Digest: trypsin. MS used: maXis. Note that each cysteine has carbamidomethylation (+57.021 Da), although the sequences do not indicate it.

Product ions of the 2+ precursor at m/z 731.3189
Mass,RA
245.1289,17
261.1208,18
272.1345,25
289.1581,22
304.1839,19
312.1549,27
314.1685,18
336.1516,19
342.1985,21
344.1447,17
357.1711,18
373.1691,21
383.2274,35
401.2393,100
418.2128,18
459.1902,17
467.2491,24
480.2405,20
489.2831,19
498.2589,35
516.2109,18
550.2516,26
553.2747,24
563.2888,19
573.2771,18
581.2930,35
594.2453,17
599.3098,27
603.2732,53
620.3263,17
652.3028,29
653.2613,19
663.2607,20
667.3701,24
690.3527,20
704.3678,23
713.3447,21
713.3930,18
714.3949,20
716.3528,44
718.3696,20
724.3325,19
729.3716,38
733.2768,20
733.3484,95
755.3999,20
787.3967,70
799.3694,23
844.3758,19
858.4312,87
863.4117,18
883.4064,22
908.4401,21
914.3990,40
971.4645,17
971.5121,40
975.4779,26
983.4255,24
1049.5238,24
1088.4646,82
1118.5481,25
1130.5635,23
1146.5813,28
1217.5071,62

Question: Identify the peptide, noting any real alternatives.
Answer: FPESSDFTFDNR
Assignment confidence: firm
Could also be: nothing close

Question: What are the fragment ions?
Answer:
b2	245.1289
y2-NH3	272.1345
y2	289.1581
y5	652.3028
b6	663.2607
y6	799.3694
y7	914.3990
y8-H2O	983.4255
y9	1088.4646
y10	1217.5071

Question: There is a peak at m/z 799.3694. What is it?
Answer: At m/z 799.3694: y6, corresponding to the last 6 residues (FTFDNR), charge 1+.